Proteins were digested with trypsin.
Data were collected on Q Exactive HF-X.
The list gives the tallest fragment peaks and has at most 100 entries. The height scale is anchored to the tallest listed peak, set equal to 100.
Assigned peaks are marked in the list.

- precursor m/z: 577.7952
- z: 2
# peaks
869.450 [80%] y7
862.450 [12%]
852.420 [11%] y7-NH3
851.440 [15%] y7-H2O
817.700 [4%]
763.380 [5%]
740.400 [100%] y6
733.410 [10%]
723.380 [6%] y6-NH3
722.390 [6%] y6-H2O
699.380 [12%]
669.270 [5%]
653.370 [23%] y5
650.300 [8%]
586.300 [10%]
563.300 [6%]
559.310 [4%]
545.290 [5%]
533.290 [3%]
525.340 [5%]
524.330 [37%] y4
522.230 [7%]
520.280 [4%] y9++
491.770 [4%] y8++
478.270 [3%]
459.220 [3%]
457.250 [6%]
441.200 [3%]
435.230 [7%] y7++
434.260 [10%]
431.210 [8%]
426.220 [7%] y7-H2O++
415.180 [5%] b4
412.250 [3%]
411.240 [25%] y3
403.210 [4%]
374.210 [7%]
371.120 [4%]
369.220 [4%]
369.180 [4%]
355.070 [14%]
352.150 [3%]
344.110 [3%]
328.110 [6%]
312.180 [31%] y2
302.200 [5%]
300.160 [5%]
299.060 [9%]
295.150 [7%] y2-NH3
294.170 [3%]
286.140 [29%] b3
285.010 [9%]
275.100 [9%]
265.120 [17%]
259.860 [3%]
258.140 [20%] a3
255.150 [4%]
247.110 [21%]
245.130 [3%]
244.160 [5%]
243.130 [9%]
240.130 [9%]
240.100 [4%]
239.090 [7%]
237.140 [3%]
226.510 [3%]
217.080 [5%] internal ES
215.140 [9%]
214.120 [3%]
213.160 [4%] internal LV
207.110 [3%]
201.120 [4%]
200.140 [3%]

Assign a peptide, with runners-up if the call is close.
DGLESELVHR
Assignment confidence: 0.99

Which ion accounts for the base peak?
Peak m/z 740.400 -> y6: the last 6 residues (SELVHR), charge 1+.

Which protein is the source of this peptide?
MIA SH3 domain ER export factor 3 (Mia3, A0ABK0LMS4), residues 540 to 549; the same sequence is also encoded elsewhere (other genes: 1).

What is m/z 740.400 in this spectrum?
The peak at m/z 740.400 comes from y6, that is, the last 6 residues (SELVHR), charge 1+.